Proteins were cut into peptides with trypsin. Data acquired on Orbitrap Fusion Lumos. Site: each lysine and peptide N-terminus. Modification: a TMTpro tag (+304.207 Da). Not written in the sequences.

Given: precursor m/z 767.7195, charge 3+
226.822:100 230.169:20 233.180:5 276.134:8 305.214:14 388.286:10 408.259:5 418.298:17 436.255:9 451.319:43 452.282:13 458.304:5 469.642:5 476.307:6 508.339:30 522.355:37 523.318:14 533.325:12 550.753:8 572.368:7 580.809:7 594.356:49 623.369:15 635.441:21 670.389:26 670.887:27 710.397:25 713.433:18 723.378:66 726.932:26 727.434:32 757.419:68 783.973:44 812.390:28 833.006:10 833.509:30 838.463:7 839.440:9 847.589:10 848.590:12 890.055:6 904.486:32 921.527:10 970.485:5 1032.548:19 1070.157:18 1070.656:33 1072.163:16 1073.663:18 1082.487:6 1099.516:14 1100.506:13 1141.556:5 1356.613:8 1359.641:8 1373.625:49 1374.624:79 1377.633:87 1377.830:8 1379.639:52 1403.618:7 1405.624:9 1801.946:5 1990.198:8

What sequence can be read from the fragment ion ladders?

A neutral mass of 2300.137 Da follows from the precursor at m/z 767.7195 with charge 3+.

y series, reading in from the C-terminus, initial value water plus a proton (19.018):
y1 451.319: +432.301 = K(+304.21)
y2 508.339: +57.020 = G
y3 623.369: +115.030 = a gap consistent with D
y4 710.397: +87.028 = S
y5 839.440: +129.043 = E
y6 970.485: +131.045 = M
y8 1141.556: +171.071 = tentatively G + N, order unknown
Difference between MH+ and the last y ion: 1159.59 = a gap, not read here

b ions in order from the N-terminus, measured from a proton (1.007):
b1 452.282: +451.275 = F with the terminal +304.21
b2 523.318: +71.036 = A
b3 594.356: +71.038 = A
b4 757.419: +163.063 = Y
b5 904.486: +147.067 = F
b6 1032.548: +128.062 = Q

Given the precursor mass, the b ion at 1032.548 and the y ion at 1141.556 break bonds that are 128.05 apart: Q

Result: FAAYFQQ[171.071]MES[115.030]GK, incomplete where a mass is shown.

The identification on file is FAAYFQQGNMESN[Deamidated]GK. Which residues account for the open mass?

GN accounts for the 171.071 gap (calc. 171.064).
N[Deamidated] accounts for the 115.030 gap (calc. 115.027).
Its calculated mass is 2300.139 Da, and the precursor gives 2300.137.

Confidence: confident, 99%
Annotated peaks: [(451.319, "y1"), (508.339, "y2"), (623.369, "y3"), (710.397, "y4"), (839.440, "y5"), (970.485, "y6"), (1141.556, "y8"), (452.282, "b1"), (523.318, "b2"), (594.356, "b3"), (757.419, "b4"), (904.486, "b5"), (1032.548, "b6"), (1379.639, "y10-18"), (305.214, "whole tag")]